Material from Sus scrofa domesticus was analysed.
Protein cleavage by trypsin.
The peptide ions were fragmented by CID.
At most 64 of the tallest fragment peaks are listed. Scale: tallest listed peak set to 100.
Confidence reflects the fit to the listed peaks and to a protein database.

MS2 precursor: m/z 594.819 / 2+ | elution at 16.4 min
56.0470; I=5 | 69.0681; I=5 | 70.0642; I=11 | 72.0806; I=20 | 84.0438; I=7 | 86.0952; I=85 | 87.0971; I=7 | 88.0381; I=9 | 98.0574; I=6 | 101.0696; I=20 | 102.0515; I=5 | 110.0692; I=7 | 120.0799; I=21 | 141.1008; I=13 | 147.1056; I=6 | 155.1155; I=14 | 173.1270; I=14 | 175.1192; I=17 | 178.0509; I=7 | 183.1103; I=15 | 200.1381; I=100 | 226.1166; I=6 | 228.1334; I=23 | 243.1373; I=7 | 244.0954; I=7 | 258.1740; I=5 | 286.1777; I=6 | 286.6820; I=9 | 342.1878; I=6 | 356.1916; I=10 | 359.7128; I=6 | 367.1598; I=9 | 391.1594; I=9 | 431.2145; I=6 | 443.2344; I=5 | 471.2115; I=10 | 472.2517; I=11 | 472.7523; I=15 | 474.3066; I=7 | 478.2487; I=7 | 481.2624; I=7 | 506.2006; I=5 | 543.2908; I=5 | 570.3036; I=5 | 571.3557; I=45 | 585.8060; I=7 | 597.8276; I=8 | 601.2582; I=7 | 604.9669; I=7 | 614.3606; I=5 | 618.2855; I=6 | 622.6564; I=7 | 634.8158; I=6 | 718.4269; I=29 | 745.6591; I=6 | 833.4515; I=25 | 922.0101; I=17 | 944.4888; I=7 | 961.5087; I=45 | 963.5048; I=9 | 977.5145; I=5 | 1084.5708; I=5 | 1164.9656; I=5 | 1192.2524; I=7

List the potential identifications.
NIQDFPSVLR
Confidence: very strong, 99%

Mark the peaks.
70.0642 = immonium P; 72.0806 = immonium V; 84.0438 = immonium Q-NH3; 86.0952 = immonium L/I; 87.0971 = immonium L/I iso1; 88.0381 = immonium D; 101.0696 = immonium Q; 120.0799 = immonium F; 175.1192 = y1; 200.1381 = a2; 228.1334 = b2; 286.1777 = y5²⁺; 356.1916 = b3; 359.7128 = y6²⁺; 391.1594 = int(QDF); 471.2115 = b4; 472.2517 = y8-H2O²⁺; 472.7523 = y8-NH3²⁺; 474.3066 = y4; 481.2624 = y8²⁺; 571.3557 = y5; 585.8060 = precursor-H2O²⁺; 601.2582 = b5-NH3; 618.2855 = b5; 718.4269 = y6; 833.4515 = y7; 944.4888 = y8-NH3; 961.5087 = y8

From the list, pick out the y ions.
y1, y4, y5, y6, y7 and y8.